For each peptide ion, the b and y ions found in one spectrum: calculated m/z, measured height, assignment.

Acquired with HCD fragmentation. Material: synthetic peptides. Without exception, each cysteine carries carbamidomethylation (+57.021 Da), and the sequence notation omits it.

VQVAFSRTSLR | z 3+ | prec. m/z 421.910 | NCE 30
• 518.799,100 = y9++
• 582.828,42 = y10++
• 469.264,33 = y8++
• 228.134,15 = b2
• 175.119,10 = y1
• 433.746,7 = y7++
• 360.212,3 = y6++
• 476.283,3 = y4
• 327.203,1 = b3
• 375.235,1 = y3

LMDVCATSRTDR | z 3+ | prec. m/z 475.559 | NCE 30
• 590.772,100 = y10++
• 656.293,50 = y11++
• 533.259,28 = y9++
• 483.725,12 = y8++
• 175.119,10 = y1
• 245.132,4 = b2
• 360.159,3 = b3
• 403.709,3 = y7++
• 391.194,1 = y3
• 368.191,1 = y6++
• 806.411,1 = y7
• 568.265,1 = b10++
• 317.667,1 = y5++
• 290.146,1 = y2

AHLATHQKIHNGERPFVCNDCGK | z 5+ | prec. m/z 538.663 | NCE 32
• 209.103,100 = b2
• 364.165,49 = y3
• 776.835,41 = y13++
• 719.814,33 = y12++
• 613.324,28 = b16+++
• 322.187,22 = b3
• 753.265,21 = y6
• 204.134,20 = y2
• 593.235,20 = y5
• 646.347,18 = b17+++
• 479.192,15 = y4
• 790.039,14 = y20+++
• 563.912,13 = y14+++
• 147.113,12 = y1
• 686.991,12 = y17+++
• 732.678,12 = y18+++
• 766.360,11 = y19+++
• 845.365,10 = y14++
• 393.224,10 = b4
• 379.881,9 = b10+++
• 644.305,9 = y16+++
• 901.907,8 = y15++
• 699.690,8 = b18+++
• 316.169,8 = b6++
• 494.272,8 = b5
• 569.317,6 = b10++
• 1096.455,5 = y9
• 377.136,4 = y6++

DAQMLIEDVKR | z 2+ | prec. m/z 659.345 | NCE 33
• 759.436,100 = y6
• 872.520,94 = y7
• 1003.560,74 = y8
• 315.130,73 = b3
• 646.352,61 = y5
• 187.071,29 = b2
• 446.170,27 = b4
• 175.119,22 = y1
• 402.282,22 = y3
• 517.309,21 = y4
• 559.254,11 = b5
• 1131.619,7 = y9
• 303.214,6 = y2
• 436.764,4 = y7++
• 502.284,4 = y8++
• 601.832,4 = y10++
• 380.222,4 = y6++
• 566.313,3 = y9++
• 672.339,1 = b6

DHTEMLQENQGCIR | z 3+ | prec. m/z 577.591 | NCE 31
• 614.224,100 = b5
• 505.255,89 = y4
• 727.308,61 = b6
• 876.399,46 = y7
• 747.357,46 = y6
• 483.183,45 = b4
• 633.314,38 = y5
• 855.367,23 = b7
• 253.093,20 = b2
• 175.119,18 = y1
• 288.203,13 = y2
• 448.234,12 = y3
• 984.409,10 = b8
• 1004.458,9 = y8
• 428.187,5 = b7++
• 364.158,3 = b6++